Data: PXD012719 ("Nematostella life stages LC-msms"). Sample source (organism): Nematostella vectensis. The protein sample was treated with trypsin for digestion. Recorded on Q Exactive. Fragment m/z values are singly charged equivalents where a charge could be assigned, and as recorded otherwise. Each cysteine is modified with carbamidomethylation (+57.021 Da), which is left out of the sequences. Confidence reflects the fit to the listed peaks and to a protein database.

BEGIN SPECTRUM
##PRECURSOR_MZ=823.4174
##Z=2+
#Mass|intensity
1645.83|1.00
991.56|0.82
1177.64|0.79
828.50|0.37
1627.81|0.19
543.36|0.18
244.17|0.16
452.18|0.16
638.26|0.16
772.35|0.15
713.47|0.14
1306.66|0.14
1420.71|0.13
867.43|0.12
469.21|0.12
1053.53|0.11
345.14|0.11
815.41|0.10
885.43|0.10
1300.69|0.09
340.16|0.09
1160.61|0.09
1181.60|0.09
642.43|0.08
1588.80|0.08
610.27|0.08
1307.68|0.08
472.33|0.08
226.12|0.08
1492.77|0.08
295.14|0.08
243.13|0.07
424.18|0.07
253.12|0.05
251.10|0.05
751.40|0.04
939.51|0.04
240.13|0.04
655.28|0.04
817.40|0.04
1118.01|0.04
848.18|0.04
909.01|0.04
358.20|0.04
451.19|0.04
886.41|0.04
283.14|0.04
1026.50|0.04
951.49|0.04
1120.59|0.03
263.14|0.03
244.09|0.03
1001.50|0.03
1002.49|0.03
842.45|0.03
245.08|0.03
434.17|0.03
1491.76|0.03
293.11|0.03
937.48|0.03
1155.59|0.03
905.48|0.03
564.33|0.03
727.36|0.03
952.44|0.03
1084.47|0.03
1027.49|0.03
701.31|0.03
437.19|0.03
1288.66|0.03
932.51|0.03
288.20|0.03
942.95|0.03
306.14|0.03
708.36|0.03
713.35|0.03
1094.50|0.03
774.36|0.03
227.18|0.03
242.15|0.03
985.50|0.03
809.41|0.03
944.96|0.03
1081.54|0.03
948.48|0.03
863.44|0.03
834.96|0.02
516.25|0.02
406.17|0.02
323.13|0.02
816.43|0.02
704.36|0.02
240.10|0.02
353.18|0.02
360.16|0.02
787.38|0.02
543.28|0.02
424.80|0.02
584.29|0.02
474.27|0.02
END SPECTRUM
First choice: GPANEWYDAVAALLR 99%
Formula: C75H112N20O22; Calculated monoisotopic mass: 1644.8260 Da; Precursor mass error: -3.5 ppm; Protein match: ubiquitinyl hydrolase 1 (NEMVEDRAFT_v1g172156, A7SMM5); Residues: 2077-2091; Organism: Nematostella vectensis; Order taken from the database: A12-L13, L14-R15
Interpreted peaks: 226.12 b3, 227.18 int(LL), 242.15 int(AVA), 244.09 int(NE), 283.14 int(PAN), 288.20 y2, 323.13 b4-NH3, 340.16 b4, 451.19 b5-H2O, 452.18 b5-NH3, 469.21 b5, 472.33 y4, 543.36 y5, 638.26 b6-NH3, 642.43 y6, 655.28 b6, 713.47 y7, 828.50 y8, 991.56 y9, 1160.61 y10-NH3, 1177.64 y10, 1288.66 y11-H2O, 1306.66 y11, 1420.71 y12, 1491.76 y13, 1588.80 y14, 1645.83 precursor